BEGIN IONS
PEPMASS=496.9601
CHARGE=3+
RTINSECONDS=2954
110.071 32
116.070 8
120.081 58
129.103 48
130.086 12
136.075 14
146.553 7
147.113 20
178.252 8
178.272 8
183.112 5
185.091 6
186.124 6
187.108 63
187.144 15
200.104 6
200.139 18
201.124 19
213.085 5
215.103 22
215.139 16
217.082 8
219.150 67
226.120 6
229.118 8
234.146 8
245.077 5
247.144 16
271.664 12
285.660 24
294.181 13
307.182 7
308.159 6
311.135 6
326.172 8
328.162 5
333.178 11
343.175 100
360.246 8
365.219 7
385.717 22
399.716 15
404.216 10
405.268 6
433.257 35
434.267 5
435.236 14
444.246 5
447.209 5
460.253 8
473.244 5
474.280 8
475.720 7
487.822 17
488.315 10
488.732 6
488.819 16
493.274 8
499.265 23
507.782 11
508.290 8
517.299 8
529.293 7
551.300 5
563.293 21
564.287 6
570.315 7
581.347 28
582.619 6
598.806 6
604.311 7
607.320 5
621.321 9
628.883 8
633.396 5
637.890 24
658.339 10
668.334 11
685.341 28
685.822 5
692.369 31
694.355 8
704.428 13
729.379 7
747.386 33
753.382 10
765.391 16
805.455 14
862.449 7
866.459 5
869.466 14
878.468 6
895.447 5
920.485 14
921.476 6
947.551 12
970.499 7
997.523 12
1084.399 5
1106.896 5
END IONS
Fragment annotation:
y1 +K	147.11
y2 +S	234.15
y6	633.40
y7 +A	704.43
y9 +DK	947.55
y9++	474.28
y11++ +TI	581.35
y12++ +I	637.89
b2 +DV	215.10
b10++	507.78
y1-H2O	129.10
y1-NH3	130.09
y12-H2O++	628.88
b10-NH3	997.52
b10-NH3++	499.27
a2	187.11
Plausible peptides:
1. DVITIDKATGKISK, 0.99
Modified residues: none
Formula: C65H117N17O22
Bonds covered: 8 of 13
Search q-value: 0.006
Protein: RuvB-like 2 (RUVBL2, Q9Y230)
Precursor neutral mass: 1487.858 Da
Residues whose order the peaks leave open: D1-V2, T4-I5, D6-K7, T9-G10, K11-I12

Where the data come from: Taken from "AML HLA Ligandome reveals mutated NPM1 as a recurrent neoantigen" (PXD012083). Sample from Homo sapiens. The sample: clinical group: acute myeloid leukemia; extract: HLA-bound peptides (immunoprecipitation). Enzyme field: none; sample not digested. Tandem mass spectra were obtained by HCD.